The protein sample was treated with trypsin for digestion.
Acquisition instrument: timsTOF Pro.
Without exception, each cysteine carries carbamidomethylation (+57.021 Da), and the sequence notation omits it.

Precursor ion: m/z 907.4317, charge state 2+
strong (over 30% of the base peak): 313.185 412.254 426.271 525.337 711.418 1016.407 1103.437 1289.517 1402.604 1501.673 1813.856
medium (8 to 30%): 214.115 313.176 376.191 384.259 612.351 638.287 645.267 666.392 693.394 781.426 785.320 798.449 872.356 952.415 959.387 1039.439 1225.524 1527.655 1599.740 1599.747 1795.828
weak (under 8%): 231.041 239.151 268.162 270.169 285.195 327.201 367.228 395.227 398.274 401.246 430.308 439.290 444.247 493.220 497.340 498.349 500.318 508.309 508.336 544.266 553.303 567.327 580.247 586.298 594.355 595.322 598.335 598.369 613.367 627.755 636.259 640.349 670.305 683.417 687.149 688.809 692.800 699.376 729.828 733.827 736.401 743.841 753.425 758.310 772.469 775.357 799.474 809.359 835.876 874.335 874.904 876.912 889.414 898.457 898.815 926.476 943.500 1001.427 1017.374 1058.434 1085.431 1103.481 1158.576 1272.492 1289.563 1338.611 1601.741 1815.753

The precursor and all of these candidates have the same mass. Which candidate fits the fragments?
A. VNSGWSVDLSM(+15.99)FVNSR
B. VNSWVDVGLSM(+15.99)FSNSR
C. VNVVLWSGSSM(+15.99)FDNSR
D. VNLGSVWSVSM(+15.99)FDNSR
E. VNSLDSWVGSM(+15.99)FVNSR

Answer: C, VNVVLWSGSSM(+15.99)FDNSR. Per candidate, the matched b and y ions number 2 for A, 3 for B, 17 for C, 6 for D and 2 for E.

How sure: 99%
Assigned peaks:
| m/z | ion |
|---|---|
| 1289.517 | y11+ |
| 1103.437 | y10+ |
| 1016.407 | y9+ |
| 1402.604 | y12+ |
| 313.185 | b3+ |
| 525.337 | b5+ |
| 711.418 | b6+ |
| 1813.856 | parent+ |
| 412.254 | b4+ |
| 426.271 | internal NVVL |
| 1501.673 | y13+ |
| 959.387 | y8+ |
| 798.449 | b7+ |
| 376.191 | y3+ |
| 872.356 | y7+ |
| 1225.524 | y11-CH4SO+ |
| 1039.439 | y10-CH4SO+ |
| 952.415 | y9-CH4SO+ |
| 785.320 | y6+ |
| 781.426 | b7-NH3+ |
| 638.287 | y5+ |
| 645.267 | y11++ |
| 214.115 | b2+ |
| 384.259 | a4+ |
| 1338.611 | y12-CH4SO+ |
| 683.417 | a6+ |
| 497.340 | a5+ |
| 692.800 | y12-H2O++ |
| 1272.492 | y11-NH3+ |
| 508.309 | b5-NH3+ |
| 395.227 | b4-NH3+ |
| 636.259 | y11-H2O++ |
| 1085.431 | y10-H2O+ |